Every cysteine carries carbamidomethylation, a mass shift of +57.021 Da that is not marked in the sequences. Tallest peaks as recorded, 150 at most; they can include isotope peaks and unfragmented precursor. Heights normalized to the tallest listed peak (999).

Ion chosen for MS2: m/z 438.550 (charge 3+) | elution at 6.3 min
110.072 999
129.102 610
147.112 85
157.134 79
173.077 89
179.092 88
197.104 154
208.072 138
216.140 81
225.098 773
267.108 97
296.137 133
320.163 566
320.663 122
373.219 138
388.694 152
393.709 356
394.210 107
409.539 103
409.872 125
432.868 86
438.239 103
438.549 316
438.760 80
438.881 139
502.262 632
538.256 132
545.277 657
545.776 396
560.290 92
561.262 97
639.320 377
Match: SHAIEHHETPR (high)
PTMs: none; Intensity explained: 75%; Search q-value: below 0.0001; Protein match: Ubiquitin carboxyl-terminal hydrolase (100123526, A0A7M7LMN9); Position in protein: 99-109; Species: Nasonia vitripennis; Observed mass: 1312.628 Da; Order not fixed by the main ion series: I4-E5, T9-R11
Annotation:
m/z 110.072: H immonium
m/z 197.104: a2
m/z 225.098: b2
m/z 267.108: EH internal
m/z 296.137: b3
m/z 320.163: y5²⁺
m/z 320.663: y5²⁺ iso1
m/z 373.219: y3
m/z 388.694: y6²⁺
m/z 409.539: y10³⁺
m/z 409.872: y10³⁺ iso1
m/z 438.549: precursor³⁺
m/z 438.881: precursor³⁺ iso1
m/z 502.262: y4
m/z 538.256: b5
m/z 545.277: y9²⁺
m/z 545.776: y9²⁺ iso1
m/z 561.262: b10-H2O²⁺
m/z 639.320: y5

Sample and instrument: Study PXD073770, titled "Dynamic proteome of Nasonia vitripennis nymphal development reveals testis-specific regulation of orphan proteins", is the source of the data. Sample species: Nasonia vitripennis. The peptides come from proteins digested with trypsin. MS instrument: Q Exactive HF.